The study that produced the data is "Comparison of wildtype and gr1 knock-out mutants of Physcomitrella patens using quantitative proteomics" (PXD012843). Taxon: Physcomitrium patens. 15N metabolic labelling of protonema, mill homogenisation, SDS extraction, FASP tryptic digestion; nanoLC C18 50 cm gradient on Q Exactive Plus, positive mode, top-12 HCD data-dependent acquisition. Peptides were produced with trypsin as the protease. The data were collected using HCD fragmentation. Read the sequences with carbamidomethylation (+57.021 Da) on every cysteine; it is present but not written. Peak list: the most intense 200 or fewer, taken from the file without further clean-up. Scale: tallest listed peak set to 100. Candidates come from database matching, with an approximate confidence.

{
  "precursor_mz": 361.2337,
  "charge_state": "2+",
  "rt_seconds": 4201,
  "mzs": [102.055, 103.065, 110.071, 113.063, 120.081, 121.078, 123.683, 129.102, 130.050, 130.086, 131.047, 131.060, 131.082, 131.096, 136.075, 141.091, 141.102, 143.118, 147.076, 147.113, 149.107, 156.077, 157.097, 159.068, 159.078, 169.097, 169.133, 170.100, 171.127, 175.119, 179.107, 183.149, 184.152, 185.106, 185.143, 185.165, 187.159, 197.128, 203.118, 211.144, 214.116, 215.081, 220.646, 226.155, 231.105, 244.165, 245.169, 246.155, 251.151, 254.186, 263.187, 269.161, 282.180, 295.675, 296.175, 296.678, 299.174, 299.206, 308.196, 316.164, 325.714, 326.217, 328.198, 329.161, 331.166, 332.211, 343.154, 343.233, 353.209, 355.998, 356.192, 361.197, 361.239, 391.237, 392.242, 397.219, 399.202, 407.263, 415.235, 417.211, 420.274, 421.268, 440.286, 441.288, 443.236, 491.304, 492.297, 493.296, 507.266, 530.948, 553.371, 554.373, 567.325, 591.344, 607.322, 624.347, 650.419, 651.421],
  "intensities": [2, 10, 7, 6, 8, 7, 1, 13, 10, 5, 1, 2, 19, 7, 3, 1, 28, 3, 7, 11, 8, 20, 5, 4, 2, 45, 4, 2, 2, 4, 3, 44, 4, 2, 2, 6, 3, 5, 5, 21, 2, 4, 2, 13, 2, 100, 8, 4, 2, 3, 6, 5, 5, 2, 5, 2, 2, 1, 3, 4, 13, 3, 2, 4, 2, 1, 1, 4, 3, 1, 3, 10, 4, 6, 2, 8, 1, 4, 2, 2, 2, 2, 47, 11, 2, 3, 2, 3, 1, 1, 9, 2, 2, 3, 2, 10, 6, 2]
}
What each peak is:
  147.113 y1 +K
  244.165 y2 +P
  343.233 y3 +V
  440.286 y4 +P
  220.646 y4 2+
  553.371 y5 +I
  650.419 y6 +P
  325.714 y6 2+
  169.097 b2 +AP
  282.180 b3 +I
  129.102 y1-H2O
  130.086 y1-NH3
  226.155 y2-H2O
  141.102 a2
  254.186 a3
  169.133 int(PV-CO)
  183.149 int(PI-CO)
  197.128 int(PV)
  211.144 int(PI)
  308.196 int(PIP)
  407.263 int(PIPV)
  170.100 b2 M+1
  184.152 int(PI-CO) M+1
  245.169 y2 M+1
  326.217 y6 2+ M+1
  441.288 y4 M+1
  554.373 y5 M+1
  651.421 y6 M+1
Candidate: APIPVPK
Match confidence: 99%
Modified residues: none | Molecular formula: C35H60N8O8 | Intensity explained: 60% | Bond coverage: 6 of 6 | Observed mass: 720.453 Da